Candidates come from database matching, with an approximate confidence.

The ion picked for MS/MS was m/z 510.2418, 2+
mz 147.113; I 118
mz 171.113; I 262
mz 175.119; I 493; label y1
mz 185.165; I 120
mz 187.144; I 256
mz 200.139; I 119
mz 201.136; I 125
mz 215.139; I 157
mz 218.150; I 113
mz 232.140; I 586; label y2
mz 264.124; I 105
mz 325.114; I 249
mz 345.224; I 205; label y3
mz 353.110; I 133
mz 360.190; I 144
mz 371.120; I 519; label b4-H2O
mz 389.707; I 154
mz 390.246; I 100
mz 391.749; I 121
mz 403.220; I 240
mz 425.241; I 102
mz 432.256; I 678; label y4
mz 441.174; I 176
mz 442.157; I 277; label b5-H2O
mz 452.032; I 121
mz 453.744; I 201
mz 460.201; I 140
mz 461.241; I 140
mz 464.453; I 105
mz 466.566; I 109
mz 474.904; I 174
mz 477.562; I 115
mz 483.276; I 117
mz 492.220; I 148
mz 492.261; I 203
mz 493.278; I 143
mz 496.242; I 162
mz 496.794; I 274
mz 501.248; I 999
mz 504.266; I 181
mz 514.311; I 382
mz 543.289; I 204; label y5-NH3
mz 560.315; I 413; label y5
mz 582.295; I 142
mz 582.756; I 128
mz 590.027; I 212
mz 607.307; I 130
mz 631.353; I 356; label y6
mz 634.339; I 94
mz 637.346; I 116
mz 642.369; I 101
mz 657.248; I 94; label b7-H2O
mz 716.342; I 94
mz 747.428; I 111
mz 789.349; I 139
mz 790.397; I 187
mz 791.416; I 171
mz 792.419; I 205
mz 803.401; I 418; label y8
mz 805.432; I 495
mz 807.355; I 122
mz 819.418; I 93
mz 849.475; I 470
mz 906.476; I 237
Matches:
1. ESGDAQSIGR 99%
Mods: none
Monoisotopic mass: 1018.4680 Da
Precursor error: +1.1 ppm
Protein match: Crooked neck family 1 protein isoform 2, putative (TGME49_269200, S8EY47)
Neutral mass: 1018.469 Da
Residues the ladder does not order: E1-S2, G3-D4

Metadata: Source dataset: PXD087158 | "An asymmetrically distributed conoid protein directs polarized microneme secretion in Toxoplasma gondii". Taxon: Toxoplasma gondii ME49. Cleavage enzyme: trypsin.